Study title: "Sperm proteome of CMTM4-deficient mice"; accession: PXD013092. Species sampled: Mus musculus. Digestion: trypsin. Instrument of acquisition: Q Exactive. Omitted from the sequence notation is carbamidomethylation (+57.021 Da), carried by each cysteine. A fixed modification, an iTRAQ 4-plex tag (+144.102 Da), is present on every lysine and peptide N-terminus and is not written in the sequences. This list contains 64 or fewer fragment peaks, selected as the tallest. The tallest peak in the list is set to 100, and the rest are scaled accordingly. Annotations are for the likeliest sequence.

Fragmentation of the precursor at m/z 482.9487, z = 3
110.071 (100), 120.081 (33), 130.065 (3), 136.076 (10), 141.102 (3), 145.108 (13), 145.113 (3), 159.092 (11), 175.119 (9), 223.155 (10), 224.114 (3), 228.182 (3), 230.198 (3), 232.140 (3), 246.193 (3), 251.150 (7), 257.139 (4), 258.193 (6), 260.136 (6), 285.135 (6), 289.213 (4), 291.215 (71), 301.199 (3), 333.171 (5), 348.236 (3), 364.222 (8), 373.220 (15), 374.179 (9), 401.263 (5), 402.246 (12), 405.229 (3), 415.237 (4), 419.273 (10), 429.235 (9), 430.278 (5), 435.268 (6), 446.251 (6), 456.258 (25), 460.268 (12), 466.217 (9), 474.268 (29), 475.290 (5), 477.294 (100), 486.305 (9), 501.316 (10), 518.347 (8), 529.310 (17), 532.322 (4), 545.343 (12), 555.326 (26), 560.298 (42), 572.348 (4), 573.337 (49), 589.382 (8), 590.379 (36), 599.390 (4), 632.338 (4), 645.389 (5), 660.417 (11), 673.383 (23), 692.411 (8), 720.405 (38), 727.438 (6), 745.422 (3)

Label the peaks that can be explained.
mz,ion
110.071,imm(H)
120.081,imm(F)
145.108,tag ion
159.092,imm(W)
223.155,int. HI-CO
230.198,a_1+
251.150,int. HI
257.139,int. FH-CO
258.193,b_1+
285.135,int. FH
291.215,y_1+
364.222,y_4++
373.220,b_2+
429.235,b_6++
456.258,b_3-H2O+
460.268,y_2-NH3+
474.268,b_3+
477.294,y_2+
545.343,a_4+
555.326,b_4-H2O+
573.337,b_4+
590.379,y_3+
692.411,a_5+
720.405,b_5+
727.438,y_4+

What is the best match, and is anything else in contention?
1) IN(deam)TVFHIWK: 99%

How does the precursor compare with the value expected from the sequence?
m/z calculated: 482.9498. Resulting error: -2.2 ppm.

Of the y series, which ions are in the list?
y1, y2, y3 and y4.

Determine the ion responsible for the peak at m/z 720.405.
Peak at m/z 720.405, assigned b_5+: the first 5 residues (INTVF), charge 1+.